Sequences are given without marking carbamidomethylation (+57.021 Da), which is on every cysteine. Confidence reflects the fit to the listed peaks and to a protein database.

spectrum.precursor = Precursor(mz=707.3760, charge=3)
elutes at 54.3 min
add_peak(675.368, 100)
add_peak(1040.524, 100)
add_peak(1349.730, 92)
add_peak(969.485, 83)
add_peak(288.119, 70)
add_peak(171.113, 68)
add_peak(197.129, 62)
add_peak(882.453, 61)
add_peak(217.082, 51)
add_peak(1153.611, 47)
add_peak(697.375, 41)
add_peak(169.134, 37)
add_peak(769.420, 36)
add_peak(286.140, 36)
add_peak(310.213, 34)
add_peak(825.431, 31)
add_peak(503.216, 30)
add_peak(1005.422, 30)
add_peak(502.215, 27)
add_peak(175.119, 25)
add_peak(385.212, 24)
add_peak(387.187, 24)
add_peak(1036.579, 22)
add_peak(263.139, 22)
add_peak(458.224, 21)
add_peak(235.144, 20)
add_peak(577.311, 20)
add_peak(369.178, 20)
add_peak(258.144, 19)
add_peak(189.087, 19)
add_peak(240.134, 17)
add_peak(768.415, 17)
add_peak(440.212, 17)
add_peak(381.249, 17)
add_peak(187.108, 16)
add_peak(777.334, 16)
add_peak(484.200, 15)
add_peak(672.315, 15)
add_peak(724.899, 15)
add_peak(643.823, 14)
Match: AVSEAVDVPVIASGGAGSAAHVR
P(correct): 0.99
Elemental formula: C90H150N28O31
Calculated mass: 2119.1022 Da
Mass error: +1.9 ppm
Bonds covered: 14 of 22
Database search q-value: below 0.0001
Precursor neutral mass: 2119.106 Da
Fragment matches:
169.134	internal VP-CO
171.113	b2
175.119	y1
187.108	internal VS
189.087	internal SE-CO
197.129	internal VP
217.082	internal SE
240.134	b3-H2O
258.144	b3
286.140	internal AVD
288.119	internal SEA
310.213	internal PVI
369.178	b4-H2O
381.249	internal PVIA
387.187	b4
440.212	b5-H2O
458.224	b5
577.311	y13^2
672.315	b7
675.368	y15^2
697.375	y7
724.899	y16^2
768.415	y8
825.431	y9
882.453	y10
969.485	y11
1040.524	y12
1153.611	y13
1349.730	y15

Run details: Source organism: Myxococcus xanthus DK 1622. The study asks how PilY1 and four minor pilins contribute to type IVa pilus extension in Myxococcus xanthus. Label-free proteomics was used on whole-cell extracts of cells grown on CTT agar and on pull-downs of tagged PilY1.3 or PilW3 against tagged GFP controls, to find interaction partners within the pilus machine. Sample details: strain: DK1622 derivative. Digestion was done with trypsin. Acquisition was done on Q Exactive.